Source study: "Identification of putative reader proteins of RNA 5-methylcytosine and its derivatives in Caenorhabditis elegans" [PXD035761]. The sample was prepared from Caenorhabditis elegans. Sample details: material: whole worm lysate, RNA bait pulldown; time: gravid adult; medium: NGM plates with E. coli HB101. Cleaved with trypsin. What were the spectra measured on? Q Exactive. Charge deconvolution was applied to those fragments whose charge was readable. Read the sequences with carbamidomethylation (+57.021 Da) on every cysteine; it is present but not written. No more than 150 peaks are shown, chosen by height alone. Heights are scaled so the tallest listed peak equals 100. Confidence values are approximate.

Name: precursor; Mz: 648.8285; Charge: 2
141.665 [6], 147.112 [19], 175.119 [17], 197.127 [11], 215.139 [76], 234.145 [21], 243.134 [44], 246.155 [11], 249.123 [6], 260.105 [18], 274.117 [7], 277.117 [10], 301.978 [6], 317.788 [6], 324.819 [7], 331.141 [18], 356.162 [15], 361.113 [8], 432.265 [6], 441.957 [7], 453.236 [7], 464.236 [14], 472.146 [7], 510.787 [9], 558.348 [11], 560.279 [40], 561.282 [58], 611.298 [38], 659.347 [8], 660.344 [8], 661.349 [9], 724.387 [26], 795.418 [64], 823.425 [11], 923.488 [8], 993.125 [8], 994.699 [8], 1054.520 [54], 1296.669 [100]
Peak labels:
* 147.112 = y1
* 234.145 = y2
* 464.236 = y4
* 611.298 = y5
* 724.387 = y6
* 795.418 = y7
* 923.488 = y8
* 1054.520 = y9
* 243.134 = b2
* 453.236 = y8-H2O++
* 356.162 = b3-H2O
* 215.139 = a2
* 249.123 = int FT
* 260.105 = int MQ
* 331.141 = int MQA
Peptide: ELMQALFTESK 0.99
Modifications: none
Formula: C57H93N13O19S
Mass error: -0.5 ppm
Intensity explained: 53%
Bond coverage: 8 of 10
Order not shown by the fragments: E1-L2, T8-E9